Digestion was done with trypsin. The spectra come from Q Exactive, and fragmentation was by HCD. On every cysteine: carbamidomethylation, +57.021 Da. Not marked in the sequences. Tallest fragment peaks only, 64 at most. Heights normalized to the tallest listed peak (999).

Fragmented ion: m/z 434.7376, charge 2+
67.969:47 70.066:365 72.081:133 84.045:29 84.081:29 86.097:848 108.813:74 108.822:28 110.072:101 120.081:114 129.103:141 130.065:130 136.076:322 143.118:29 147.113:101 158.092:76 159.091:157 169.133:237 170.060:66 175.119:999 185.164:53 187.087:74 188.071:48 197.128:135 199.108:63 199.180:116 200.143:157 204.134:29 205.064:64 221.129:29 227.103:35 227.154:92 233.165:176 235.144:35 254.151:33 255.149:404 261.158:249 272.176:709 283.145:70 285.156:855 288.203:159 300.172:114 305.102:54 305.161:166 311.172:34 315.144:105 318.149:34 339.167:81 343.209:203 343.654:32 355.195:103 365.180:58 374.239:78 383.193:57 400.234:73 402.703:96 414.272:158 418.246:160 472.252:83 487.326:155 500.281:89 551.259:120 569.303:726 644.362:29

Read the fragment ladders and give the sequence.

Precursor: m/z 434.7376; charge: 2+; neutral mass: 867.461 Da.

y fragments, read from the C-terminus, starting with one water and one proton (19.018):
y1 175.119: +156.101 = R
y2 272.176: +97.057 = P
y3 343.209: +71.033 = A
y4 472.252: +129.043 = E
y5 569.303: +97.051 = P
Difference between MH+ and the last y ion: 299.16 = tentatively L/I + W, order unknown

So far the sequence reads <gap 299.16>PEAPR, with masses in place of the unread parts.

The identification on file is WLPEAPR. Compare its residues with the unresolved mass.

299.16 = WL (calculated 299.163)
Its calculated mass is 867.460 Da, and the precursor gives 867.461.

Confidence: 98%
Explained peaks:
y1 175.119
y2 272.176
y3 343.209
y4 472.252
y5 569.303
y5²⁺ 285.156
b2 300.172
y1-NH3 158.092
y2-NH3 255.149
internal PE-CO 199.108
internal PE 227.103
Imm-P 70.066
Imm-E-H2O 84.045
Imm-L/I 86.097
Imm-W 159.091